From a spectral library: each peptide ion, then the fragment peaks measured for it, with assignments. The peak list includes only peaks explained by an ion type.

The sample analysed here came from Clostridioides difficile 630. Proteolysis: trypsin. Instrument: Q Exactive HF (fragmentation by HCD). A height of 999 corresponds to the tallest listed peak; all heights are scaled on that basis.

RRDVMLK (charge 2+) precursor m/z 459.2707
104.05, 156 (M immonium)
129.10, 521 (y1-18)
130.09, 416 (y1-17)
147.11, 517 (y1)
231.12, 95 (int VM)
260.20, 253 (y2)
264.16, 181 (b4^2)
313.21, 93 (b2)
329.68, 464 (b5^2)
386.22, 322 (b6^2)
391.24, 94 (y3)
411.21, 171 (b3-17)
428.24, 127 (b3)
450.27, 472 (p-18^2)
450.76, 999 (p-17^2)
490.31, 332 (y4)
510.28, 387 (b4-17)
641.32, 599 (b5-17)
658.35, 115 (b5)
743.43, 72 (a6)
754.40, 262 (b6-17)
771.43, 89 (b6)
Est. probability: 99%

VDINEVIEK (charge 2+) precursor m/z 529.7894
129.10, 537 (y1-18)
130.09, 323 (y1-17)
147.11, 438 (y1)
187.11, 587 (a2)
215.10, 625 (b2)
228.13, 172 (int IN)
243.13, 85 (int IE)
244.09, 436 (int NE)
258.14, 316 (y2-18)
276.16, 315 (y2)
343.16, 662 (int DIN)
357.18, 259 (int INE)
389.24, 723 (y3)
456.25, 365 (int INEV)
472.20, 309 (int DINE)
488.31, 333 (y4)
571.27, 303 (b5)
617.35, 273 (y5)
714.37, 84 (y6-17)
731.39, 999 (y6)
844.48, 721 (y7)
959.50, 815 (y8)
Est. probability: 99%

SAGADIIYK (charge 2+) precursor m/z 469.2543
129.07, 39 (int AG)
129.10, 152 (y1-18)
130.09, 82 (y1-17)
131.08, 999 (a2)
136.08, 239 (Y immonium)
147.11, 135 (y1)
159.08, 289 (b2)
201.12, 44 (int DI-28)
216.10, 81 (b3)
229.12, 37 (int DI)
244.09, 96 (int GAD)
310.18, 272 (y2)
357.18, 225 (int GADI)
423.26, 127 (y3)
536.35, 58 (y4)
651.37, 92 (y5)
722.41, 58 (y6)
779.43, 431 (y7)
850.47, 38 (y8)
Est. probability: 99%

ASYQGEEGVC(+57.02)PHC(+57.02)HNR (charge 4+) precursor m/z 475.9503
102.06, 355 (E immonium)
110.07, 195 (H immonium)
131.08, 87 (a2)
133.04, 400 (C(cam) immonium)
136.08, 999 (Y immonium)
141.07, 102 (b2-18)
159.08, 173 (b2)
169.06, 99 (int GE-18)
175.12, 174 (y1)
187.07, 186 (int GE)
235.12, 135 (int PH)
289.16, 99 (y2)
292.13, 163 (int YQ)
304.13, 126 (b3-18)
362.16, 597 (y5^2)
410.69, 539 (y6^2)
426.22, 175 (y3)
482.19, 133 (y7-17^2)
490.70, 349 (y7^2)
568.74, 293 (y9^2)
586.25, 479 (y4)
624.26, 267 (y10-18^2)
633.27, 162 (y10^2)
723.31, 199 (y5)
820.36, 633 (y6)
980.39, 156 (y7)
Est. probability: 99%

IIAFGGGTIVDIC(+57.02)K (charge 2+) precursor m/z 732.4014
120.08, 445 (F immonium)
129.10, 237 (y1-18)
130.09, 85 (y1-17)
133.04, 50 (C(cam) immonium)
147.11, 216 (y1)
172.07, 189 (int GGG)
191.12, 61 (int AF-28)
199.18, 999 (a2)
201.12, 84 (int DI-28)
215.14, 68 (int TI)
219.11, 68 (int AF)
227.18, 751 (b2)
229.12, 53 (int DI)
298.21, 379 (b3)
307.14, 280 (y2)
420.23, 104 (y3)
535.25, 255 (y4)
634.32, 220 (y5)
747.40, 86 (y6)
905.48, 80 (y8)
962.50, 155 (y9)
1019.52, 464 (y10)
1166.58, 206 (y11)
1237.62, 295 (y12)
Est. probability: 99%